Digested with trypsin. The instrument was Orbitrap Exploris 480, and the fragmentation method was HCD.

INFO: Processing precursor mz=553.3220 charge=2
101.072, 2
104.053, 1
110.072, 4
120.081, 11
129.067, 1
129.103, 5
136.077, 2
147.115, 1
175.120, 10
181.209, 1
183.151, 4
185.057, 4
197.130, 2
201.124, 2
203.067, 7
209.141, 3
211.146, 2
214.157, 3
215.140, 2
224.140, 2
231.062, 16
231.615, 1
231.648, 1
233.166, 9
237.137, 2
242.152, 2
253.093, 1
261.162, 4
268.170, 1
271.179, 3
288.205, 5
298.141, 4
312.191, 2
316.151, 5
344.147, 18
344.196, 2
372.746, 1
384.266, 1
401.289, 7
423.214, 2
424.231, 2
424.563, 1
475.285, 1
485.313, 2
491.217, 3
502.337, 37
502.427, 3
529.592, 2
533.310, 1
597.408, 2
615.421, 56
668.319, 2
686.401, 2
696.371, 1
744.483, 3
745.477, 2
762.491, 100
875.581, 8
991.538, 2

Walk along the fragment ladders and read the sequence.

A neutral mass of 1104.629 Da follows from the precursor at m/z 553.3220 with charge 2+.

y series, read from the C-terminus, beginning at water plus a proton (19.018):
y1 175.120: +156.102 = R
y2 288.205: +113.085 = L/I
y3 401.289: +113.084 = L/I
y4 502.337: +101.048 = T
y5 615.421: +113.084 = L/I
y6 762.491: +147.070 = F
y7 875.581: +113.090 = L/I
Beyond the last y ion, up to the whole peptide (MH+): 230.06 = a gap consistent with D + D

b series, read from the N-terminus, starting from a proton (1.007):
b2 231.062: +230.055 = a gap consistent with D + D
b3 344.147: +113.085 = L/I
b4 491.217: +147.070 = F

Sequence with mass gaps: [230.055]LFLTLLR. Any L could be I.

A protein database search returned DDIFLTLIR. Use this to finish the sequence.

DD weighs 230.054, for the gap of 230.055.
Calculated mass 1104.618 Da; observed 1104.629 Da.

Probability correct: 99%
Matched peaks: y1 (175.120) | y2 (288.205) | y3 (401.289) | y4 (502.337) | y5 (615.421) | y6 (762.491) | y7 (875.581) | b2 (231.062) | b3 (344.147) | b4 (491.217) | y2-NH3 (271.179) | y3-NH3 (384.266) | y4-NH3 (485.313) | y5-H2O (597.408) | y6-H2O (744.483) | y6-H2O++ (372.746) | a2 (203.067) | a3 (316.151) | internal-LT-H2O (197.130) | internal-LT (215.140) | internal-IF-CO (233.166) | internal-IF (261.162) | imm. F (120.081)